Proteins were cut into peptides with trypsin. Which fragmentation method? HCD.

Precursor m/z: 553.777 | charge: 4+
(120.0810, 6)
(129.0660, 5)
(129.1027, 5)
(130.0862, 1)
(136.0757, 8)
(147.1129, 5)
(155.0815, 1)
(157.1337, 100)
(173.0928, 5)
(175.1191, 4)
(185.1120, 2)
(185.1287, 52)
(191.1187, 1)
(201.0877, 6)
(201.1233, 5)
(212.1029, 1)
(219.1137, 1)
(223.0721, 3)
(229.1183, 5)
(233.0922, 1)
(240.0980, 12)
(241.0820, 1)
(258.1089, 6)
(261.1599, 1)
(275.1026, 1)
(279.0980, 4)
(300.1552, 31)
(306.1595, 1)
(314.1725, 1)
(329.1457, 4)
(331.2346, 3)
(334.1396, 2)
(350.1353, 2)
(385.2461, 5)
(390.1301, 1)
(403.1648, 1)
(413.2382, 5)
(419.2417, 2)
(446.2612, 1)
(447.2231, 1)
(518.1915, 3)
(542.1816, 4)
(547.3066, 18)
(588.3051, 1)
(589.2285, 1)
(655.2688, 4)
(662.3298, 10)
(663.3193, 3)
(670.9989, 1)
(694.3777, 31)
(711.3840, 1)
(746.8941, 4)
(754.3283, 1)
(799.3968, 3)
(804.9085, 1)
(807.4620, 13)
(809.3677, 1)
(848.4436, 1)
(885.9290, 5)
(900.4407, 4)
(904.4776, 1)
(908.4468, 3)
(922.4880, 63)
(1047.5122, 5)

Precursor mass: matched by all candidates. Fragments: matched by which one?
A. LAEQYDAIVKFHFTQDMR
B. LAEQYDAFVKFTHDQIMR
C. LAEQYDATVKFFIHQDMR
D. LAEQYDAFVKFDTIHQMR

Final answer: B, LAEQYDAFVKFTHDQIMR. Looking at matched b and y ions, we get 7 for A, 14 for B, 8 for C and 10 for D.

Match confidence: 0.99
Labelled peaks: 120.0810 imm(F); 136.0757 imm(Y); 157.1337 a2; 173.0928 internal AE-CO; 175.1191 y1; 185.1287 b2; 191.1187 internal AF-CO; 201.0877 internal AE; 219.1137 internal AF; 240.0980 internal EQ-H2O; 258.1089 internal EQ; 279.0980 internal YD; 306.1595 y2; 314.1725 b3; 329.1457 internal AEQ; 334.1396 internal DAF; 350.1353 internal YDA; 419.2417 y3; 547.3066 y4; 588.3051 y9 2+; 662.3298 y5; 711.3840 y11 2+; 746.8941 y12 2+; 799.3968 y6; 885.9290 y14 2+; 900.4407 y7; 1047.5122 y8